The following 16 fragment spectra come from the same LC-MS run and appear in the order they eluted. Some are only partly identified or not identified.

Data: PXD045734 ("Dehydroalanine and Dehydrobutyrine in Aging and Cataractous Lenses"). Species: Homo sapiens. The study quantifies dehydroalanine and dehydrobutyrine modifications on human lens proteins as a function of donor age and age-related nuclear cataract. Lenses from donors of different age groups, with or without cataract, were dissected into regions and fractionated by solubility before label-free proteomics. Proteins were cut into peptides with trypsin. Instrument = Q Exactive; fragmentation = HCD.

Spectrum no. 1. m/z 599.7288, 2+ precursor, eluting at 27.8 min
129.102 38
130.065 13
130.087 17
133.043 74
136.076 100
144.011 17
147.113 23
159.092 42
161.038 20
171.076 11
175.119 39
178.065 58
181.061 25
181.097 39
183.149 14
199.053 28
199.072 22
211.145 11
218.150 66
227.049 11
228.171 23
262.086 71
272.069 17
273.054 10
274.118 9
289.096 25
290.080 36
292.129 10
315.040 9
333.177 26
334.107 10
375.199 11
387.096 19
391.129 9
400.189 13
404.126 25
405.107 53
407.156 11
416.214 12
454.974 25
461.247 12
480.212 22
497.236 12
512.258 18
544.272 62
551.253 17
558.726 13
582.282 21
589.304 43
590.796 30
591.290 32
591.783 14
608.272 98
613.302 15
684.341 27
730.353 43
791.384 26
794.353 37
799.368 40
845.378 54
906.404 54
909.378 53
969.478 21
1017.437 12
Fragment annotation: 608.272 y6, 133.043 a1, 262.086 a2, 218.150 y2, 544.272 y6-CH4SO, 845.378 y8-CH4SO, 405.107 b3, 909.378 y8, 730.353 y7-CH4SO, 159.092 immonium W, 129.102 y1-H2O, 794.353 y7, 290.080 b2, 333.177 y3, 147.113 y1, 480.212 y4, 387.096 b3-H2O, 130.087 y1-NH3, 551.253 y5, 272.069 b2-H2O, 416.214 y4-CH4SO, 273.054 b2-NH3, 334.107 int AM[+15.9949]D, 391.129 int GAM[+15.9949]D
Best hit: C[+57.0215]Q[+0.9840]DWGAM[+15.9949]DAK (prob. 95%)
Bond coverage: 8 of 9 | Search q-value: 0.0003 | Precursor neutral mass: 1197.443 Da | Residues the ladder does not order: C1-Q2

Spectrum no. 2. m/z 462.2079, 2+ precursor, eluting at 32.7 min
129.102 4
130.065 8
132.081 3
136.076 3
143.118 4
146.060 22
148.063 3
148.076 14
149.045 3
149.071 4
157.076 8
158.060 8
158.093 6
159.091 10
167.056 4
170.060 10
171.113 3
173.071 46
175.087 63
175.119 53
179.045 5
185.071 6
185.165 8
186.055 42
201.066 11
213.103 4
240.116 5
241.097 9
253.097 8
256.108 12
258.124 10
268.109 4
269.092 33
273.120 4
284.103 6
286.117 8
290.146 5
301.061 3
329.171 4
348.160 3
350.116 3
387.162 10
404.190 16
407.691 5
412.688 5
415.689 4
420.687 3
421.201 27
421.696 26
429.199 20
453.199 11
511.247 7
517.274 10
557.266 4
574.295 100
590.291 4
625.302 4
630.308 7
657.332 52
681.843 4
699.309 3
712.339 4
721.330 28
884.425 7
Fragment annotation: 574.295 y5, 175.119 y1, 404.190 y3, 453.199 prec-H2O^2, 159.091 immonium W, 517.274 y4, 387.162 y3-NH3, 158.093 y1-NH3, 290.146 y2, 557.266 y5-NH3, 273.120 y2-NH3, 350.116 b2
Best hit: W[+31.9898]MGLNDR (prob. 60%); alternatively WM[+31.9898]GLNDR (prob. 30%)
The peaks do not settle the modification site.
Precursor neutral mass: 922.401 Da

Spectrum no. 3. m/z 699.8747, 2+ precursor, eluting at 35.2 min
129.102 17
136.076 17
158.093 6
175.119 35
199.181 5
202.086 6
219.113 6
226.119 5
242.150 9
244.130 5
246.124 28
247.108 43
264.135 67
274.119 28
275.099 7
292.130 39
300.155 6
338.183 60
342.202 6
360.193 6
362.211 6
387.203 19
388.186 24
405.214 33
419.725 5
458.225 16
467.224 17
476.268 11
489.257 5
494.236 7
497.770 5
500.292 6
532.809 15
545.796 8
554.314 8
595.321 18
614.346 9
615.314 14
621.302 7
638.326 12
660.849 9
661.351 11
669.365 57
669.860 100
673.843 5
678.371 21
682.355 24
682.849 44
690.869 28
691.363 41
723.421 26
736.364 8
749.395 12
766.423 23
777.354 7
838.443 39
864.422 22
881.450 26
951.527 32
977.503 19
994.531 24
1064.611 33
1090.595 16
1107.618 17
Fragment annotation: none made
Best hit: unknown
Precursor neutral mass: 1397.735 Da

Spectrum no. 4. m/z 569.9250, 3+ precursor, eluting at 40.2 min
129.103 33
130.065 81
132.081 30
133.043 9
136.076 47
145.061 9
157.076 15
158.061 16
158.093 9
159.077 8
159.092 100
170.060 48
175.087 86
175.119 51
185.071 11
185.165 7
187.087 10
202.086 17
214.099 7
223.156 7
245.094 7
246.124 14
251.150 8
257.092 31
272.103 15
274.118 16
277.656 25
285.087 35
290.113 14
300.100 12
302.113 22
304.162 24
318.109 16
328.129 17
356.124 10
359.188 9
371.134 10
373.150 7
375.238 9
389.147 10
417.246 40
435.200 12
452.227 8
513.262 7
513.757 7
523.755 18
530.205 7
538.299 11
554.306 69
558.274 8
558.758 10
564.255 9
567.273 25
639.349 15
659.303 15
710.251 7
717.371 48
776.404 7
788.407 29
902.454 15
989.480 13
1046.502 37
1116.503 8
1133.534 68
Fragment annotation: 159.092 immonium W, 554.306 y4, 1133.534 y10, 175.119 y1, 717.371 y5, 136.076 immonium Y, 417.246 y3, 1046.502 y9, 788.407 y6, 567.273 y10^2, 277.656 y4^2, 304.162 y2, 302.113 b2, 523.755 y9^2, 274.118 a2, 659.303 y11-H2O^2, 902.454 y7, 272.103 int W[+15.9949]S-H2O, 290.113 int W[+15.9949]S, 989.480 y8, 558.758 y10-NH3^2, 389.147 int DAW[+15.9949], 359.188 y5^2, 145.061 int SG, 158.093 y1-NH3, 251.150 int HI, 1116.503 y10-NH3, 373.150 b3, 223.156 int HI-CO
Best hit: WDAW[+15.9949]SGSNAYHIER (prob. 75%); alternatively something else (prob. 25%)
Precursor neutral mass: 1706.753 Da

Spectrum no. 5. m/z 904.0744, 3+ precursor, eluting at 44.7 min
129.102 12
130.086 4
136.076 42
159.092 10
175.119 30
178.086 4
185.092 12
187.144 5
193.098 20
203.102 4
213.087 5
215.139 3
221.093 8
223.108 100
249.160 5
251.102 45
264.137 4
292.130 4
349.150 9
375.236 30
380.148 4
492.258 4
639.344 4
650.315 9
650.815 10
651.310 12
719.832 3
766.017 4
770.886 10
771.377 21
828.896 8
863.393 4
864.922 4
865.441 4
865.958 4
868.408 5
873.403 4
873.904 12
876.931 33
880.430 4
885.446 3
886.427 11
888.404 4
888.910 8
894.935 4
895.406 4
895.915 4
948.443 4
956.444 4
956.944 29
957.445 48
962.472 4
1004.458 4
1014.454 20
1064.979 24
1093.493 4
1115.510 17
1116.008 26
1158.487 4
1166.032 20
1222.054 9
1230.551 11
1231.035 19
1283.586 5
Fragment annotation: 223.108 a2, 957.445 y15^2 13C, 251.102 b2, 136.076 immonium Y, 876.931 y14^2, 175.119 y1, 375.236 y3, 956.944 y15^2, 1116.008 y18^2 13C, 1064.979 y17^2, 771.377 y12^2, 1166.032 y19^2, 1014.454 y16^2, 1115.510 y18^2, 185.092 int TT-H2O, 1230.551 y20^2, 650.815 y10^2, 1222.054 y20-NH3^2, 1283.586 y10-NH3, 868.408 y14-NH3^2, 203.102 int TT, 948.443 y15-NH3^2, 380.148 b3
Best hit: SYETTTDC[+57.0215]PNLQPYFSRC[+57.0215]N[+0.9840]SIR (prob. 90%)
Bond coverage: 11 of 21 | Precursor neutral mass: 2709.201 Da | Residues the ladder does not order: S1-Y2, P9-N10, L11-Q12, P13-N19, S20-I21

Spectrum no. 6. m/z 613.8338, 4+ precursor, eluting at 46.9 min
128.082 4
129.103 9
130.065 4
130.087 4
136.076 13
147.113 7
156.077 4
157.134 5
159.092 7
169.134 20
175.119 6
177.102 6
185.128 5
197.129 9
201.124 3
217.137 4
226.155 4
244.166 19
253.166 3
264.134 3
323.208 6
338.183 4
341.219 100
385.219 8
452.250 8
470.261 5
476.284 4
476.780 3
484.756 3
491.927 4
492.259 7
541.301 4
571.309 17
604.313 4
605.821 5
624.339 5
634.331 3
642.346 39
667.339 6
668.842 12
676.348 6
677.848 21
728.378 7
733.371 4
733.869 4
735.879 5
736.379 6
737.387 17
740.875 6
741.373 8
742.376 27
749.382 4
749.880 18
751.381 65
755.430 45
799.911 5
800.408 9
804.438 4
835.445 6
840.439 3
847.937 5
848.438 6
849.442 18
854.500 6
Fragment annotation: 341.219 y3, 751.381 b12^2, 755.430 y7, 642.346 y6, 742.376 b12-H2O^2, 677.848 b11^2, 169.134 int PV-CO, 244.166 y2, 849.442 b14^2, 571.309 y5, 668.842 b11-H2O^2, 129.103 y1-H2O, 197.129 int PV, 800.408 b13^2 13C, 385.219 b3, 452.250 y4-H2O, 728.378 y19^3, 147.113 y1, 159.092 immonium W, 854.500 y8, 323.208 y3-H2O, 799.911 b13^2, 470.261 y4, 605.821 b9^2, 185.128 int LA, 157.134 int LA-CO, 226.155 y2-H2O, 541.301 b8^2, 130.087 y1-NH3, 476.284 y9^2, 634.331 b10^2, 840.439 b14-H2O^2, 253.166 b2-NH3, 484.756 b7^2
Best hit: LRDKQW[+3.9949]HLEGSFPVLATEPPK (prob. 85%); alternatively something else (prob. 15%)
Bond coverage: 16 of 20 | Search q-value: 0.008 | Precursor neutral mass: 2451.306 Da | Residues the ladder does not order: L1-R2, K4-H7

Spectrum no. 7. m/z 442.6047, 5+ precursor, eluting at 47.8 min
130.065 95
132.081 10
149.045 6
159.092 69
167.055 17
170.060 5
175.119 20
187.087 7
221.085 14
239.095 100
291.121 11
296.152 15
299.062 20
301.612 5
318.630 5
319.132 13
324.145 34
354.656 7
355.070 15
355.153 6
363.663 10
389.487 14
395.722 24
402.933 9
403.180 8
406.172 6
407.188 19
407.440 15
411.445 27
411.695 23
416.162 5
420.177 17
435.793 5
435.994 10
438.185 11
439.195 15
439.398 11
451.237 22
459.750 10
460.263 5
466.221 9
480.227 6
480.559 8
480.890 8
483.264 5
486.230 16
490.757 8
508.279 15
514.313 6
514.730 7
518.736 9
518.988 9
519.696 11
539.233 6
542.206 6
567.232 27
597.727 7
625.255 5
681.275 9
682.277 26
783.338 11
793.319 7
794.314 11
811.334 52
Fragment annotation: none made
Best hit: unidentified
Precursor neutral mass: 2207.987 Da

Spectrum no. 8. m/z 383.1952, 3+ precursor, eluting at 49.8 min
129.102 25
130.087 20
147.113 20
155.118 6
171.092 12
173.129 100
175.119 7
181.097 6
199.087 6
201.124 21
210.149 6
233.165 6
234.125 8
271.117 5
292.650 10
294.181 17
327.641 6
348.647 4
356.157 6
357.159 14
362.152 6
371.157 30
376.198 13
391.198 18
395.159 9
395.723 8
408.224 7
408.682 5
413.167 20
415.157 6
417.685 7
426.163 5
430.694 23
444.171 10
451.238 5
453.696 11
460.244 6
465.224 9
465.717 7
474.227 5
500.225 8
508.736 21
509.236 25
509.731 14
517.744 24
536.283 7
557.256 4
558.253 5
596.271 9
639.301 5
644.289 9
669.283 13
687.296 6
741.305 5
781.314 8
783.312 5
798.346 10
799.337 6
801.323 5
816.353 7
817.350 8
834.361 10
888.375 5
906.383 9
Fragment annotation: 173.129 a2, 129.102 y1-H2O, 509.236 y9-NH3^2, 517.744 y9^2, 508.736 y9-H2O^2, 201.124 b2, 147.113 y1, 130.087 y1-NH3, 391.198 y3-NH3, 294.181 y2, 669.283 y6-H2O, 834.361 y7, 465.224 y8-H2O^2, 817.350 y7-NH3, 465.717 y8-NH3^2, 417.685 y7^2, 536.283 y5, 816.353 y7-H2O, 408.224 y3, 687.296 y6, 474.227 y8^2, 408.682 y7-H2O^2
Best hit: ISLFEGANFK + a sodium ion in place of a proton (+21.982 Da) (site open) (prob. 90%)
Precursor neutral mass: 1146.564 Da

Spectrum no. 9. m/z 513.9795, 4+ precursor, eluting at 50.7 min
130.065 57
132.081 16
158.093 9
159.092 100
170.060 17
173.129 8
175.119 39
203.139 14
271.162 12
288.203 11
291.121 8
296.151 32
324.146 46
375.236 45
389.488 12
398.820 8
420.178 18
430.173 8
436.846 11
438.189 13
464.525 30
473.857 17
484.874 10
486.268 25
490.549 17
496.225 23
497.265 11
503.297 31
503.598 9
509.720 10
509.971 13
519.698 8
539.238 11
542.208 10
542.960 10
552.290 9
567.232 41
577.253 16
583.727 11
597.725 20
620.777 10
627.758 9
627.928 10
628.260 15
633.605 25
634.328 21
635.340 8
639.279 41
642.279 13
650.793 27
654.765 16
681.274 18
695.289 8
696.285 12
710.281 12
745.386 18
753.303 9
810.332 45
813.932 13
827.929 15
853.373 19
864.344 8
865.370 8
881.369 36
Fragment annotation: none made
Best hit: no reliable match
Precursor neutral mass: 2051.889 Da

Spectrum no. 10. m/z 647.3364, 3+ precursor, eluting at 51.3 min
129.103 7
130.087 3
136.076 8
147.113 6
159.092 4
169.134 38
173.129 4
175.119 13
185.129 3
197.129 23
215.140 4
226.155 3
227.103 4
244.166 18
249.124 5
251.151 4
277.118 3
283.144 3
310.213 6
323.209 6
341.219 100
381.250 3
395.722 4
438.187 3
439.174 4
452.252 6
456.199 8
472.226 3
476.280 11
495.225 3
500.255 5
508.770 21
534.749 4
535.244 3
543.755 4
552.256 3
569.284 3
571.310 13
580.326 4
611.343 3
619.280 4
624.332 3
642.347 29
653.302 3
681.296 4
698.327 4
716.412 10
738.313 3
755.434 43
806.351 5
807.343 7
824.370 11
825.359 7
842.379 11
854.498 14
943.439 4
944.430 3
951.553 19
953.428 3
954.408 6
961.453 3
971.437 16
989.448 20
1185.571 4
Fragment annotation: 341.219 y3, 755.434 y7, 169.134 int PV-CO, 642.347 y6, 197.129 int PV, 989.448 b8, 951.553 y9, 244.166 y2, 971.437 b8-H2O, 854.498 y8, 571.310 y5, 842.379 b7, 476.280 y9^2, 824.370 b7-H2O, 456.199 b3, 825.359 b7-NH3, 129.103 y1-H2O, 452.252 y4-H2O, 323.209 y3-H2O, 147.113 y1, 310.213 int PVL, 681.296 b5-NH3, 159.092 immonium W, 439.174 b3-NH3, 1185.571 b10, 251.151 int HL, 543.755 b9^2, 227.103 int EP, 698.327 b5, 534.749 b9-H2O^2, 552.256 b4-NH3, 495.225 b8^2, 961.453 a8, 226.155 y2-H2O, 611.343 int PVLATE, 569.284 b4, 535.244 b9-NH3^2, 624.332 y6-H2O, 185.129 int LA, 381.250 int PVLA, 130.087 y1-NH3, 438.187 b3-H2O
Best hit: QW[+3.9949]HLEGSFPVLATEPPK (prob. 85%); alternatively something else (prob. 15%)
Bond coverage: 12 of 16 | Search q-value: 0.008 | Precursor neutral mass: 1938.987 Da | Residues the ladder does not order: Q1-H3, G6-S7, T13-E14

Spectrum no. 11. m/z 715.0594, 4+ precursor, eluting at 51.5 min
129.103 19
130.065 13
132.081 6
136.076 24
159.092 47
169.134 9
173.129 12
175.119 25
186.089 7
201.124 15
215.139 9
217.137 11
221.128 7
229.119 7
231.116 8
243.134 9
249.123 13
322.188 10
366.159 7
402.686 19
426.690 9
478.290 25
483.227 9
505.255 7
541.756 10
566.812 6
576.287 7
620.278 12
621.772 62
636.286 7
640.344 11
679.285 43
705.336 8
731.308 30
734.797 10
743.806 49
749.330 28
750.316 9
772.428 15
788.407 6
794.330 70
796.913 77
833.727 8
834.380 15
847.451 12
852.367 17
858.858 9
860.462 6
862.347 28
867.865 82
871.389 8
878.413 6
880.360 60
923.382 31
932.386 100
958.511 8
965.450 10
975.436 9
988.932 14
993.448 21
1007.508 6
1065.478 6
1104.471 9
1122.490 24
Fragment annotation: 932.386 y14^2, 867.865 y13^2, 794.330 y12^2, 621.772 y9^2, 880.360 b7, 743.806 y11^2, 679.285 y10^2, 923.382 y14-H2O^2, 731.308 b6-H2O, 862.347 b7-H2O, 478.290 y3, 175.119 y1, 136.076 immonium Y, 1122.490 b9, 993.448 b8, 852.367 a7, 988.932 y15^2, 249.123 int FT, 965.450 a8, 734.797 y11-H2O^2, 322.188 y2, 541.756 y8^2, 243.134 int IE, 975.436 b8-H2O, 1104.471 b9-H2O, 215.139 int IE-CO, 858.858 y13-H2O^2, 705.336 y5-NH3, 871.389 y20^3, 505.255 int YRGQ, 576.287 y4-NH3, 221.128 int FT-CO, 186.089 int GQ, 366.159 b6-H2O^2, 1065.478 y8-NH3
Best hit: EDYRGQMIEFTEDC[+57.0215]SC[+57.0215]LQ[+0.9840]DRFR with an M+1 precursor (prob. 90%)
Bond coverage: 12 of 21 | Precursor neutral mass: 2856.208 Da (M+1 peak) | Residues the ladder does not order: E1-D2, Y3-M7, S15-D19

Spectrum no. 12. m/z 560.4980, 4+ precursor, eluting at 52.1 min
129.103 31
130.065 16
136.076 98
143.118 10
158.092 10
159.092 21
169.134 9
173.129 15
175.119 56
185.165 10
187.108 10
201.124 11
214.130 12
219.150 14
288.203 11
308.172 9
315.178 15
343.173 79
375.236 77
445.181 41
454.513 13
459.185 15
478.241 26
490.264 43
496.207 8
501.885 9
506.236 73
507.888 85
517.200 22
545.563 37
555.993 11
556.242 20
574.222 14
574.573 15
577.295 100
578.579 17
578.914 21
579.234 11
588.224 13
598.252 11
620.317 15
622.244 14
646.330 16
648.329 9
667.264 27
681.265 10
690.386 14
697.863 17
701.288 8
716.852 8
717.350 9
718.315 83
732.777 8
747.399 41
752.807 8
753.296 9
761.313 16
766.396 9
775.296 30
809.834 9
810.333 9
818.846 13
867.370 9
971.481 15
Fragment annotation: 577.295 y5, 136.076 immonium Y, 343.173 b3, 375.236 y3, 506.236 b4, 175.119 y1, 490.264 y4, 747.399 y7, 775.296 b12^2, 478.241 a4, 159.092 immonium W, 556.242 prec-NH3^4, 315.178 a3, 173.129 int LS-CO, 690.386 y6, 818.846 y13^2, 214.130 b2, 288.203 y2, 201.124 int LS, 555.993 prec-H2O^4, 158.092 y1-NH3, 681.265 b10^2, 810.333 y13-NH3^2, 867.370 y14^2, 809.834 y13-H2O^2
Best hit: RGEYPDYQQWMGLSDSIR with a potassium ion in place of a proton (+37.956 Da) (unlocalised) (prob. 90%)
Precursor neutral mass: 2237.963 Da

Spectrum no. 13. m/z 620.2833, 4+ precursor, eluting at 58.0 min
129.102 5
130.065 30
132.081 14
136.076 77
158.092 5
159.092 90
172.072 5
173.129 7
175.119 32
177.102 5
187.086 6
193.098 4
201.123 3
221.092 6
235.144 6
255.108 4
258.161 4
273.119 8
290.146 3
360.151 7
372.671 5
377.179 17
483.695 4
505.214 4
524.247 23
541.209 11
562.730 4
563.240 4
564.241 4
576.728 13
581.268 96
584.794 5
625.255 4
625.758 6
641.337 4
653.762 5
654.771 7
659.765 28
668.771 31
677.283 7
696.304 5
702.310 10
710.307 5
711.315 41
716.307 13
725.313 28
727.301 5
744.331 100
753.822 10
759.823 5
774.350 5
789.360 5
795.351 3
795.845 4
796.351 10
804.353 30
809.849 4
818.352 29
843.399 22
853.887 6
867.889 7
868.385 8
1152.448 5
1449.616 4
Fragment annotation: 744.331 y6, 581.268 y5, 159.092 immonium W, 136.076 immonium Y, 175.119 y1, 524.247 y4, 843.399 y7, 377.179 y3, 273.119 b3, 173.129 int SL-CO, 360.151 y3-NH3, 221.092 int YG, 158.092 y1-NH3, 372.671 y6^2, 1152.448 b11, 727.301 y6-NH3, 172.072 b2, 564.241 y5-NH3, 255.108 b3-H2O, 193.098 int YG-CO, 1449.616 b14, 201.123 int SL, 290.146 y2
Best hit: GNTIEIQGDDAPSLWVYGFSDR with a potassium ion in place of a proton (+37.956 Da); the site is not settled (prob. 90%)
Precursor neutral mass: 2477.104 Da

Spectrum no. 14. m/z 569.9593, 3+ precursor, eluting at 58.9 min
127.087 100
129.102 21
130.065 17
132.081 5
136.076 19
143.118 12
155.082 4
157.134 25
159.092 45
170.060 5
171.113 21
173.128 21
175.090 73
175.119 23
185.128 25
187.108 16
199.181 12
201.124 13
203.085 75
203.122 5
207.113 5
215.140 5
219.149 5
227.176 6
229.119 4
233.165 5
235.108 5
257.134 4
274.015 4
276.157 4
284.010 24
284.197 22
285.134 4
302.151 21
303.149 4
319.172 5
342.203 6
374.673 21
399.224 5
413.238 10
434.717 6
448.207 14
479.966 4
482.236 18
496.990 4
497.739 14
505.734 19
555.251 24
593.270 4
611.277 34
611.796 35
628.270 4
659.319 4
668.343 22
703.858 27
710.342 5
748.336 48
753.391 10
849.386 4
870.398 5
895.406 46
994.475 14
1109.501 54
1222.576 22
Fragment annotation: 203.085 b2, 175.090 a2, 1109.501 y9, 748.336 y6, 895.406 y7, 611.796 y10^2, 611.277 y5, 703.858 y12^2, 157.134 int AL-CO, 185.128 int AL, 555.251 y9^2, 175.119 y1, 284.197 int VAL, 668.343 y11^2, 1222.576 y10, 374.673 y6^2, 171.113 int VA, 302.151 b3, 136.076 immonium Y, 482.236 y4, 994.475 y8, 448.207 y7^2, 497.739 y8^2, 201.124 int ID-CO, 199.181 int LI-CO, 143.118 int VA-CO, 413.238 int ALID, 753.391 y13^2, 342.203 int LID, 227.176 int LI, 319.172 y3, 229.119 int ID, 593.270 y5-H2O, 285.134 int FH
Best hit: AMVALIDVFHQ[+0.9840]YSGR (prob. 99%)
Bond coverage: 12 of 14 | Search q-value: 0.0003 | Precursor neutral mass: 1706.856 Da | Residues the ladder does not order: A1-M2, S13-G14

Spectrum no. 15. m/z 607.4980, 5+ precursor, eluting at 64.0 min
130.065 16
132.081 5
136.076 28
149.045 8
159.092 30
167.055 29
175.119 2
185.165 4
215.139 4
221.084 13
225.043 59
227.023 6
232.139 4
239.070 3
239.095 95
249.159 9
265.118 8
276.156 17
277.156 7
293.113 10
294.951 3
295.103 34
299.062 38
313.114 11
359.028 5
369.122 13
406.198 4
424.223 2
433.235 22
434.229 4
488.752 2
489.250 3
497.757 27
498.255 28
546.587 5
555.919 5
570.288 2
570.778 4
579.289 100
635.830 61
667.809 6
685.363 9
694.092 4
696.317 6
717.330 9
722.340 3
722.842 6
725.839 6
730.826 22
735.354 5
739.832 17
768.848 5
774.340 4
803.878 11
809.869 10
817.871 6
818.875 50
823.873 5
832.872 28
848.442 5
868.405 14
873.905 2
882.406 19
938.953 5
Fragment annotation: 579.289 y9^2, 635.830 y10^2, 159.092 immonium W, 136.076 immonium Y, 498.255 y8^2 13C, 832.872 b14^2, 497.757 y8^2, 730.826 b13-H2O^2, 433.235 y7^2, 882.406 b15^2, 739.832 b13^2, 276.156 y4^2, 293.113 int YE, 249.159 int LY-CO, 685.363 y11^2, 265.118 int YE-CO, 277.156 int LY, 667.809 b11^2, 696.317 b12^2, 938.953 b16^2, 848.442 y7-NH3, 823.873 b14-H2O^2, 735.354 y6-NH3, 570.778 y9-NH3^2, 406.198 int LYE, 232.139 y2, 489.250 y8-H2O^2 13C, 175.119 y1, 424.223 y10^3, 488.752 y8-H2O^2, 570.288 y9-H2O^2
Best hit: FNEIHSLNVLEGSWVLYELSNYRGR with a calcium ion in place of two protons (+37.947 Da); the site is not settled (prob. 40%); alternatively something else (prob. 60%)
Precursor neutral mass: 3032.454 Da

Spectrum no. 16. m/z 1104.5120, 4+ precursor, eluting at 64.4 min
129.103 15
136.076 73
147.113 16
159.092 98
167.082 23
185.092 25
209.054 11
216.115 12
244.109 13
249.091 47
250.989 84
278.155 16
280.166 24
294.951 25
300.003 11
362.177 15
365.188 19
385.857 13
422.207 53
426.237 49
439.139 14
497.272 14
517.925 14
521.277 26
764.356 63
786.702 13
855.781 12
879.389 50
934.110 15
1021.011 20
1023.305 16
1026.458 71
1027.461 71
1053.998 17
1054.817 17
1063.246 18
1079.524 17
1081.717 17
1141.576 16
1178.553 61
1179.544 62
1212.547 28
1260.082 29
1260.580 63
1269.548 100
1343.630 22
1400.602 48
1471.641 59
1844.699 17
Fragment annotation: 1269.548 y11, 159.092 immonium W, 136.076 immonium Y, 1027.461 y9 13C, 1026.458 y9, 1260.580 b20^2 13C, 764.356 y7, 1179.544 b29^3, 1178.553 b19^2, 1471.641 y13, 422.207 y4, 879.389 y8, 426.237 int PSLQ, 1400.602 y12, 249.091 b2, 1260.082 b20^2, 1212.547 y10, 521.277 y5, 185.092 b2-CH4SO, 1343.630 b22-NH3^2, 365.188 y3, 278.155 y2, 147.113 y1, 129.103 y1-H2O, 362.177 b3, 497.272 int PSLQA, 244.109 int GW, 216.115 int GW-CO
Best hit: M[+15.9949]TIFEKENFIGRQWEISDDYPSLQAMGWFN[+0.9840]NEVGSMK (prob. 80%); alternatively M[+15.9949]TIFEKENFIGRQWEISDDYPSLQAMGWFNN[+0.9840]EVGSMK (prob. 5%)
The peaks do not settle the modification site.
Precursor neutral mass: 4414.019 Da